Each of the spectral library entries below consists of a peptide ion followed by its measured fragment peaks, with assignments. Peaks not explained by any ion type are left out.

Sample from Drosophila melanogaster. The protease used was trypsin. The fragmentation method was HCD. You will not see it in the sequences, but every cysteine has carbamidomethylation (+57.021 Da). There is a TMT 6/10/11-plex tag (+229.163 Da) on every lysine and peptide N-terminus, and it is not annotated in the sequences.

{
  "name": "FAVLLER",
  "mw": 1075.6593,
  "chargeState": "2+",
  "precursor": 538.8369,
  "masses": [112.087, 120.081, 158.093, 175.119, 230.170, 243.135, 284.197, 287.136, 349.244, 377.239, 420.281, 448.277, 519.351, 547.345, 660.429, 700.437, 773.515],
  "heights": [127, 361, 181, 999, 759, 59, 81, 98, 105, 183, 70, 432, 89, 742, 550, 196, 119],
  "ion": ["imm R-NH3", "imm F", "y1-NH3", "y1", "tag ion", "LE internal", "AVL internal", "y2-NH3", "a1", "b1", "a2", "b2", "a3", "b3", "b4", "y6", "b5"]
}
P(correct): 0.99